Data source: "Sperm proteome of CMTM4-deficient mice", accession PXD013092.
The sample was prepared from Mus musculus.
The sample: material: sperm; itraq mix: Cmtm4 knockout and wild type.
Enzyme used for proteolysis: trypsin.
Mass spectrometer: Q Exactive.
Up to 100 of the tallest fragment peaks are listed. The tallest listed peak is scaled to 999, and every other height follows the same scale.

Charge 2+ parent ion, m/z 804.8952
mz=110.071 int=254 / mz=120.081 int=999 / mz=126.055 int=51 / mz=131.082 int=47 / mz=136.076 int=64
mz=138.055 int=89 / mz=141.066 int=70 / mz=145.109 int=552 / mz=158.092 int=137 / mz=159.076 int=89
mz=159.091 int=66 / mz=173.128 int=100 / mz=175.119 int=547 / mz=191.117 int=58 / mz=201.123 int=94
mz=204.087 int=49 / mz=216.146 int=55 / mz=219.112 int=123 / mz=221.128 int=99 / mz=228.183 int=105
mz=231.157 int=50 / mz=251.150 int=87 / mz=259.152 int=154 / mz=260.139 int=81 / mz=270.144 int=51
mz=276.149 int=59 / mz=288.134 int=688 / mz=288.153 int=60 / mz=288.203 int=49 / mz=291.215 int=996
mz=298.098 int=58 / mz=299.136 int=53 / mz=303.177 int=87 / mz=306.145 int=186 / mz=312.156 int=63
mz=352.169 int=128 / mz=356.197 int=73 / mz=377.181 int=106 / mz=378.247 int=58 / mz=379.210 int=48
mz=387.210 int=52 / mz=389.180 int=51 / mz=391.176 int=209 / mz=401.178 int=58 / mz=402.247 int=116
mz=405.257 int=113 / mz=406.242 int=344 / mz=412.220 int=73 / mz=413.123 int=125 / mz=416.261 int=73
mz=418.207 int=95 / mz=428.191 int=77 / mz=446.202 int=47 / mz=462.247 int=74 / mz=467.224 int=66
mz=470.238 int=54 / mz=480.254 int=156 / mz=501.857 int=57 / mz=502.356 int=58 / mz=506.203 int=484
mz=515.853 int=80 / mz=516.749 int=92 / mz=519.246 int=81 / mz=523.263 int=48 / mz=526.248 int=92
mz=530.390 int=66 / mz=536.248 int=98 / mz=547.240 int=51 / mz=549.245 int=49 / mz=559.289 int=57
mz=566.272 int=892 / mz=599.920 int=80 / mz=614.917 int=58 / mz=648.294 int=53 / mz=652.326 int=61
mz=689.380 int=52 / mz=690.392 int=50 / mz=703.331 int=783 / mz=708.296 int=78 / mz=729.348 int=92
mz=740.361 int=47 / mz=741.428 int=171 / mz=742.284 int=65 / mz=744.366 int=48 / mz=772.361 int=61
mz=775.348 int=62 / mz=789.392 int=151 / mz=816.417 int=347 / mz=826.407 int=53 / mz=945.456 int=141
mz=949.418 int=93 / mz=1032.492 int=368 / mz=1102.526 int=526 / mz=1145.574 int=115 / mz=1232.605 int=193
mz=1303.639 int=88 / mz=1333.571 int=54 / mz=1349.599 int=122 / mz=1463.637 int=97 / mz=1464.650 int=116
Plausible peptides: {"GTFASLSELHC(+57.02)DK(+144.10)": "very high"}
Modified residues: carbamidomethylation on C11 and an iTRAQ 4-plex tag on K13; Explained intensity: 56%; Bonds covered: 11 of 12; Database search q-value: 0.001; Neutral mass: 1607.776 Da
Interpreted peaks: y1 at 291.215, y2 at 406.242, y3 at 566.272, y4 at 703.331, y5 at 816.417, y6 at 945.456, y7 at 1032.492, y7(2+) at 516.749, y8 at 1145.574, y9 at 1232.605, y10 at 1303.639, y10(2+) at 652.326, b2 at 159.076, b3 at 306.145, b4 at 377.181, y3-NH3 at 549.245, b2-H2O at 141.066, b3-H2O at 288.134, b5-H2O at 446.202, b6-H2O at 559.289, a2 at 131.082, internal SL-CO at 173.128, internal FA-CO at 191.117, internal SL at 201.123, internal FA at 219.112, internal LH at 251.150, internal SLS-H2O at 270.144, internal SLS at 288.153, internal HC(+57.02) at 298.098, internal HC(+57.02)D at 413.123, internal SELH at 467.224, immonium H at 110.071, immonium F at 120.081, tag ion at 145.109